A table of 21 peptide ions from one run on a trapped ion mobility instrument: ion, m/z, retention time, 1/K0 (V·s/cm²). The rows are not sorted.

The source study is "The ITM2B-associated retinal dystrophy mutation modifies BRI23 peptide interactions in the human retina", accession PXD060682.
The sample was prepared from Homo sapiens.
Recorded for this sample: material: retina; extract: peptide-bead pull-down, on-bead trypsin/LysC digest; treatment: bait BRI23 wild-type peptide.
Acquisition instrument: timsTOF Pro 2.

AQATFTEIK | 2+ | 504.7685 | 16.3 min | 0.860
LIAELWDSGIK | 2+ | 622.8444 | 35.5 min | 0.930
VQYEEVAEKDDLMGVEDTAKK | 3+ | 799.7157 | 23.4 min | 1.053
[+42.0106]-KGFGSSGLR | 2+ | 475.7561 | 23.2 min | 0.810
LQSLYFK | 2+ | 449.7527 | 23.7 min | 0.793
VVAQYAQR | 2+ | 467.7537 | 8.4 min | 0.800
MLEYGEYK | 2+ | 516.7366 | 17.4 min | 0.863
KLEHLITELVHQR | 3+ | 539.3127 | 27.4 min | 0.830
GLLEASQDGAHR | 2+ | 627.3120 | 11.7 min | 0.960
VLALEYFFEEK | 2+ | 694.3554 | 42.3 min | 0.986
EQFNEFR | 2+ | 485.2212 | 16.6 min | 0.831
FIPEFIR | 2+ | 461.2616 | 32.6 min | 0.832
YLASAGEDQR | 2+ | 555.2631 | 8.3 min | 0.861
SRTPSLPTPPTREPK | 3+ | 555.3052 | 14.5 min | 0.868
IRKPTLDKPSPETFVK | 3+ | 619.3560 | 16.5 min | 0.920
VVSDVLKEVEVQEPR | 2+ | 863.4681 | 29.7 min | 1.138
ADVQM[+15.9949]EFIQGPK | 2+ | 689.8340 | 28.4 min | 0.999
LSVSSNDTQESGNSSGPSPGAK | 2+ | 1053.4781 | 10.5 min | 1.136
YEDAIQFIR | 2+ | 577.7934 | 30.5 min | 0.911
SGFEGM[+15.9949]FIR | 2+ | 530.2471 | 24.8 min | 0.852
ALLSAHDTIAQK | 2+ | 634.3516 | 14.4 min | 0.977